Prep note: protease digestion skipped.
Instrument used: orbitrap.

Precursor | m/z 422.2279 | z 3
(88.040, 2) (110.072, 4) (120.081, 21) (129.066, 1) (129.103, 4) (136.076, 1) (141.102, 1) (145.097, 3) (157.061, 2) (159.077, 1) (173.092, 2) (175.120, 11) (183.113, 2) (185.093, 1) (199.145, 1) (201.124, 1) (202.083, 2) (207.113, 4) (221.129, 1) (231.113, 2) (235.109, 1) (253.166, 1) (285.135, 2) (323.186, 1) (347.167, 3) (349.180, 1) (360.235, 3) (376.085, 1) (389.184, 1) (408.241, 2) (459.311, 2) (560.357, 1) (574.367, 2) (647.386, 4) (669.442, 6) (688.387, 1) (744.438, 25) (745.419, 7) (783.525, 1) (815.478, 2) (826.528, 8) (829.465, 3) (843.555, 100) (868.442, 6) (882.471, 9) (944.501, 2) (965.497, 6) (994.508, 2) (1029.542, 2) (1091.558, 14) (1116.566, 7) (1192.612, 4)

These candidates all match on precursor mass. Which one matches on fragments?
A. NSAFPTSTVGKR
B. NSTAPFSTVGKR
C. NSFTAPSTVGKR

The peptide is NSFTAPSTVGKR (C). Ion types: b and y; matched: 6 for A, 6 for B and 9 for C.

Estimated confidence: firm, 99%
Fragment annotation: 120.081 is imm F | 175.120 is y1 | 202.083 is b2 | 360.235 is y3 | 408.241 is y8²⁺ | 459.311 is y4 | 560.357 is y5 | 647.386 is y6 | 744.438 is y7 | 815.478 is y8